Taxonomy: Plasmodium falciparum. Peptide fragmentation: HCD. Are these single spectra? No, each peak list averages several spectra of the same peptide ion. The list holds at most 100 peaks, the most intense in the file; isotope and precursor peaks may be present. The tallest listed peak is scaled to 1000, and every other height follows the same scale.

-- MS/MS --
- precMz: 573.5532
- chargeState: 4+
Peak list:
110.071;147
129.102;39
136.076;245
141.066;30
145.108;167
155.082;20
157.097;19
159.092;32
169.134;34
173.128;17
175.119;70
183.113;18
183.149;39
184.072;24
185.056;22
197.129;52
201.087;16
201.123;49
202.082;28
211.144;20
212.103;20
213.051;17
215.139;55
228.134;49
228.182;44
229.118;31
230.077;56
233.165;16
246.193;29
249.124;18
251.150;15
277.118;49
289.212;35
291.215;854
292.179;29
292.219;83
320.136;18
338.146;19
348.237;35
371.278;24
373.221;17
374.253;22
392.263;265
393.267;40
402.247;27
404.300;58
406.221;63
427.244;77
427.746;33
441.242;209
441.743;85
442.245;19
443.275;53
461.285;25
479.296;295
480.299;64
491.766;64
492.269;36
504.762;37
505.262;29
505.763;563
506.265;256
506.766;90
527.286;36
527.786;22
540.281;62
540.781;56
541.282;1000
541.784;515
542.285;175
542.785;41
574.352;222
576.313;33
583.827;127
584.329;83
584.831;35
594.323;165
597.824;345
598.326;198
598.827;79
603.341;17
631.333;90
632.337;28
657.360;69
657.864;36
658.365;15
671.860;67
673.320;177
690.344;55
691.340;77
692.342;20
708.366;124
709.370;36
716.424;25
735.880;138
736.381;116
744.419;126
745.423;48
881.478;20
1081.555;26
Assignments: 110.071 imm(H); 145.108 intact tag; 201.087 internal-EA; 202.082 internal-ND-CO; 212.103 internal-NP; 228.134 internal-IN; 230.077 internal-ND; 249.124 internal-FE-CO; 251.150 internal-LH; 277.118 internal-FE; 291.215 y1; 292.179 b1; 292.219 y1 isotope; 320.136 internal-HEA-H2O; 338.146 internal-HEA; 374.253 y2-H2O; 392.263 y2; 393.267 y2 isotope; 406.221 b2; 441.242 b6^2; 441.743 b6^2 isotope; 442.245 b6^2 2nd isotope; 461.285 y3-H2O; 479.296 y3; 480.299 y3 isotope; 505.763 b7^2; 506.265 b7^2 isotope; 506.766 b7^2 2nd isotope; 540.281 y8-H2O^2; 540.781 y8-H2O^2 isotope; 541.282 b8^2; 541.784 b8^2 isotope; 542.285 b8^2 2nd isotope; 542.785 b8^2 3rd isotope; 576.313 y4-H2O; 594.323 y4; 597.824 b9^2; 598.326 b9^2 isotope; 598.827 b9^2 2nd isotope; 603.341 a4; 631.333 b4; 632.337 b4 isotope; 691.340 y5-NH3; 692.342 y5-NH3 isotope; 708.366 y5; 709.370 y5 isotope; 716.424 a5; 735.880 b11^2; 736.381 b11^2 isotope; 744.419 b5; 745.423 b5 isotope; 881.478 b6; 1081.555 b8
First choice: (itraq4)-FNPQLHEAIFEINDSTK(itraq4) (very strong, 99%)
Modifications: an iTRAQ 4-plex tag on the N-terminus and an iTRAQ 4-plex tag on K17; Molecular formula: C98[13C]6H159N25[15N]2O31; Calculated mass: 2290.1837 Da; Explained intensity: 75%; Backbone bonds with an ion: 14 of 16; Order not shown by the fragments: P3-Q4, F10-E11